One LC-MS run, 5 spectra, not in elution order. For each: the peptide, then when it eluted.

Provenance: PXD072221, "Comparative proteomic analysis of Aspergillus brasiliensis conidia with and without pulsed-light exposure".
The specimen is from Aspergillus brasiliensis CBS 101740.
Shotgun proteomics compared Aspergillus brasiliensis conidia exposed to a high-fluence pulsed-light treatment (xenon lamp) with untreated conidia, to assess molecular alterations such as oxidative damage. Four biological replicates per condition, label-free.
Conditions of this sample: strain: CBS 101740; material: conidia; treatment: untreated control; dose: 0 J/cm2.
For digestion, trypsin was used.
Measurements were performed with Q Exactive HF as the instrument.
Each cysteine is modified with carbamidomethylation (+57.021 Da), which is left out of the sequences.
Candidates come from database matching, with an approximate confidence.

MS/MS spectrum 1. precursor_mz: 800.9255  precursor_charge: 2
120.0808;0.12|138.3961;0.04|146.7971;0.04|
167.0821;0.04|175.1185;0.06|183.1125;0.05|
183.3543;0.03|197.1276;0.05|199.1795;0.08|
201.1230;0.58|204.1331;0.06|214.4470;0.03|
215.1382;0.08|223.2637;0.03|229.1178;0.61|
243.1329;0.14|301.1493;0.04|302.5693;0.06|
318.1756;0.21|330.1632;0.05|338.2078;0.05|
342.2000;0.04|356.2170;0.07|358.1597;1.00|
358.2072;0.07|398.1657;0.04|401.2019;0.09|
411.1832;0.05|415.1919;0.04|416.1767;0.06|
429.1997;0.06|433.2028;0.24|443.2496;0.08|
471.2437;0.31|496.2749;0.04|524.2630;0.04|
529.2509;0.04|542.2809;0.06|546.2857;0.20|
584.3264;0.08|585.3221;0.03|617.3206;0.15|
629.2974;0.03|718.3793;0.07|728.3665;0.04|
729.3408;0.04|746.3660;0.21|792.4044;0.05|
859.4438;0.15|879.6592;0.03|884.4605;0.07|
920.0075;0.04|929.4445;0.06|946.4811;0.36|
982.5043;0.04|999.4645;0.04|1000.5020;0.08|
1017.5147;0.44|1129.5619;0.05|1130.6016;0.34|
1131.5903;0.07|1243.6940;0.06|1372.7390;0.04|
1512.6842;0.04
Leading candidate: DLEILASIEALDNGK (firm, 99%)
Annotated peaks:
204.1331 y2
318.1756 y3
433.2028 y4
546.2857 y5
617.3206 y6
746.3660 y7
859.4438 y8
946.4811 y9
1017.5147 y10
1130.6016 y11
1243.6940 y12
1372.7390 y13
229.1178 b2
358.1597 b3
471.2437 b4
584.3264 b5
301.1493 y3-NH3
415.1919 y4-H2O
416.1767 y4-NH3
729.3408 y7-NH3
201.1230 a2
330.1632 a3
443.2496 a4
792.4044 p-NH3++
215.1382 internal-LE-CO
243.1329 internal-LE
338.2078 internal-LEI-H2O
356.2170 internal-LEI
401.2019 internal-ASIE
429.1997 internal-EALD
Recorded at 86.0 min

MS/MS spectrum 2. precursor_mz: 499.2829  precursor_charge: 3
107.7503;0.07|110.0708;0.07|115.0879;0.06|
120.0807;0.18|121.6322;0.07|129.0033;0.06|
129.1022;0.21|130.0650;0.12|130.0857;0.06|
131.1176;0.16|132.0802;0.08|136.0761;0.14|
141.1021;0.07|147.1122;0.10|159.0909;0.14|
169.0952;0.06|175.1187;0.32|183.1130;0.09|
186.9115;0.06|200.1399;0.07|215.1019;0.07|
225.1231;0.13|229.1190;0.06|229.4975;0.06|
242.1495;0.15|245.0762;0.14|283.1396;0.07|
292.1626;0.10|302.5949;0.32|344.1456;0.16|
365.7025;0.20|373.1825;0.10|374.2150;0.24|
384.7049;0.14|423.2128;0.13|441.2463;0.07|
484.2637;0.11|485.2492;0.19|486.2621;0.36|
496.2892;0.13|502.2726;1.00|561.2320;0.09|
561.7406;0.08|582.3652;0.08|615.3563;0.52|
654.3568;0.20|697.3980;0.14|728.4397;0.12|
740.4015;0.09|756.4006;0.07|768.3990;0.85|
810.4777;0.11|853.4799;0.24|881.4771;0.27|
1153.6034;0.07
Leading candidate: TRDLPANLLQAQR (firm, 99%)
Annotated peaks:
175.1187 y1
374.2150 y3
502.2726 y4
615.3563 y5
728.4397 y6
373.1825 b3
486.2621 b4
292.1626 b5++
654.3568 b6
768.3990 b7
384.7049 b7++
881.4771 b8
441.2463 b8++
484.2637 y4-H2O
485.2492 y4-NH3
740.4015 a7
141.1021 internal-PA-CO
169.0952 internal-PA
229.1190 internal-DL
242.1495 internal-LQ
283.1396 internal-PAN
Recorded at 37.0 min

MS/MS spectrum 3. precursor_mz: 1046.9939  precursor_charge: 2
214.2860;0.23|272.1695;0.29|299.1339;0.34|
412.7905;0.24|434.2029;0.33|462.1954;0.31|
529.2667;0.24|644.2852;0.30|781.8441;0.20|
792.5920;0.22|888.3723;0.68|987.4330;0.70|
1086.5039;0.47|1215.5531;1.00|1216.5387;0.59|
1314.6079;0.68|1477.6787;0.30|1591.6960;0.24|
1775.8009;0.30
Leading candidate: GLFPSNYVEVVEDDEQPR (firm, 99%)
Annotated peaks:
272.1695 y2
529.2667 y4
888.3723 y7
987.4330 y8
1086.5039 y9
1215.5531 y10
1314.6079 y11
1477.6787 y12
1591.6960 y13
1775.8009 y15
299.1339 internal-PSN
462.1954 internal-PSNY
Recorded at 77.4 min

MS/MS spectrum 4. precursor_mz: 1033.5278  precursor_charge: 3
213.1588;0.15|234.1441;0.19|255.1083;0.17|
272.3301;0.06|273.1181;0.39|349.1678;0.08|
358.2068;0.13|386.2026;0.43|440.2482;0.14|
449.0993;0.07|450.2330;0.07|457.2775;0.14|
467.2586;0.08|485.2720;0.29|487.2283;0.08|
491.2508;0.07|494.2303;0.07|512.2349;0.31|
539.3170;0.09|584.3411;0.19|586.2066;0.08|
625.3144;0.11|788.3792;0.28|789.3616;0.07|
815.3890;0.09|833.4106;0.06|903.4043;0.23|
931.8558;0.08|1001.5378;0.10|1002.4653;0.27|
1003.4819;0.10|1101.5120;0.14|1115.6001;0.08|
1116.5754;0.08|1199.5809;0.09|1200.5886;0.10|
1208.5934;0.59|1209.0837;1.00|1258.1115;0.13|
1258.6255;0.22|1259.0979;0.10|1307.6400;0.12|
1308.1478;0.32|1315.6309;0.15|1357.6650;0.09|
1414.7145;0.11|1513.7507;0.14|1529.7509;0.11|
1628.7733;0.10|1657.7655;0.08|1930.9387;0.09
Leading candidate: GSQLVVVPFNQGSKQDVEALVDYIYDSK (firm, 99%)
Annotated peaks:
234.1441 y2
349.1678 y3
512.2349 y4
625.3144 y5
788.3792 y6
903.4043 y7
1002.4653 y8
1315.6309 y11
1414.7145 y12
1529.7509 y13
1657.7655 y14
1208.5934 y21++
1258.1115 y22++
1307.6400 y23++
273.1181 b3
386.2026 b4
485.2720 b5
584.3411 b6
494.2303 y4-H2O
1199.5809 y21-H2O++
255.1083 b3-H2O
467.2586 b5-H2O
358.2068 a4
457.2775 a5
213.1588 internal-LV
487.2283 internal-PFNQ
491.2508 internal-LVDY
1308.1478 y23++ isotope
Recorded at 83.1 min

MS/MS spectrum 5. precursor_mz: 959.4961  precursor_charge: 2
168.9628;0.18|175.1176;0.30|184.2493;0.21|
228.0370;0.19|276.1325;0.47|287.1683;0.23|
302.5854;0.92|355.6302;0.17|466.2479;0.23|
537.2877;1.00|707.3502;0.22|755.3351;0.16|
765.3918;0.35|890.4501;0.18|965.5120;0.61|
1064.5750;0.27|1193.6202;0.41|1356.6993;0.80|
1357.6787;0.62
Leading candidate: FQTGKYEVTVIDAPGHR (firm, 99%)
Annotated peaks:
175.1176 y1
466.2479 y4
537.2877 y5
765.3918 y7
965.5120 y9
1064.5750 y10
1193.6202 y11
1356.6993 y12
276.1325 b2
707.3502 b6-H2O
287.1683 internal-TGK
Recorded at 34.9 min